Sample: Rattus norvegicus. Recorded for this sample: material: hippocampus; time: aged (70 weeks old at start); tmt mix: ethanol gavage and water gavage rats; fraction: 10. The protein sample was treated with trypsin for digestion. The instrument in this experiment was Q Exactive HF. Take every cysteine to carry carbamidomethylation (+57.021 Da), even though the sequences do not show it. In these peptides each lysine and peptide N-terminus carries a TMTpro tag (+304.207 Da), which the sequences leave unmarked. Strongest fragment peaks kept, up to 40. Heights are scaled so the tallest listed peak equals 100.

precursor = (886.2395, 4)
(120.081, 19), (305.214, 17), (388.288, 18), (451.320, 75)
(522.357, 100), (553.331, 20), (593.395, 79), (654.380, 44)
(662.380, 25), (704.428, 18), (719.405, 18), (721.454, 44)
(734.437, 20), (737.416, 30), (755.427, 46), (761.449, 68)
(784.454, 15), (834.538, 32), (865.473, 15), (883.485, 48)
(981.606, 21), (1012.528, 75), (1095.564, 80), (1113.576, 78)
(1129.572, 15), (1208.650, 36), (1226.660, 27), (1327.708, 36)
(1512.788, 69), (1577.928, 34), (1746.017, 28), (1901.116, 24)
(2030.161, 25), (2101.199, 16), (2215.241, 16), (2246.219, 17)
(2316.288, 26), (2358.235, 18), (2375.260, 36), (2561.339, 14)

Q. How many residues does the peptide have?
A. Length: 23 residues.

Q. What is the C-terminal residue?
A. That is lysine (K).

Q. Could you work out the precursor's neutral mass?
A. A neutral mass of 3540.929 Da follows from (m/z − 1.00728) × 4.

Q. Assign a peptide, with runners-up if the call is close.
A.
  TFTTQETITNAETAKEWFLQAAK: 99%

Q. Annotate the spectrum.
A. y1 at 451.320 | y2 at 522.357 | y3 at 593.395 | y4 at 721.454 | y5 at 834.538 | y6 at 981.606 | y11 at 1901.116 | y12 at 2030.161 | y13 at 2101.199 | y14 at 2215.241 | y15 at 2316.288 | b2 at 553.331 | b3 at 654.380 | b4 at 755.427 | b5 at 883.485 | b6 at 1012.528 | b7 at 1113.576 | b8 at 1226.660 | b9 at 1327.708 | b11 at 1512.788 | b15 at 2246.219 | b16 at 2375.260 | b17 at 2561.339 | y4-NH3 at 704.428 | b4-H2O at 737.416 | b5-H2O at 865.473 | b7-H2O at 1095.564 | b8-H2O at 1208.650 | b16-NH3 at 2358.235 | internal ETAK at 734.437 | immonium F at 120.081 | whole tag at 305.214

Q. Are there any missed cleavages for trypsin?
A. Yes; the enzyme missed 1, after K15.

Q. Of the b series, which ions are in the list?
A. b2, b3, b4, b5, b6, b7, b8, b9, b11, b15, b16 and b17.